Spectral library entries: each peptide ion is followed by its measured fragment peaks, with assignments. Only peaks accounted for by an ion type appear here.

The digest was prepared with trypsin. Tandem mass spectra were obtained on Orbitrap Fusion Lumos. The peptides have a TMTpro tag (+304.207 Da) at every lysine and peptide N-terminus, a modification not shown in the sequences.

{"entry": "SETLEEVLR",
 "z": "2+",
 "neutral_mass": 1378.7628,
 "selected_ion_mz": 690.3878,
 "mz": [175.118,271.175,288.202,305.214,387.270,392.246,516.312,521.287,622.335,645.358,681.381,735.418,758.439,859.486,864.460,988.531,993.503,1092.572],
 "h": [67,18,13,11,42,15,56,16,37,8,28,45,13,43,52,18,100,37],
 "assignment": ["y1","y2-NH3","y2","intact tag","y3","b1","y4","b2","b3","y5","parent-H2O(2+)","b4","y6","y7","b5","y8","b6","b7"]}
Reliability: 0.99

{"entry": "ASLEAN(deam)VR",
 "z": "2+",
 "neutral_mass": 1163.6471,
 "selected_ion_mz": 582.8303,
 "mz": [175.119,257.161,274.187,305.215,371.205,372.187,376.252,389.215,460.252,463.282,576.369,705.410,776.446,891.474],
 "h": [12,4,100,6,3,2,6,5,3,6,5,10,5,30],
 "assignment": ["y1","y2-NH3","y2","intact tag","y3-H2O","y3-NH3","b1","y3","y4","b2","b3","b4","b5","b6"]}
Reliability: 0.99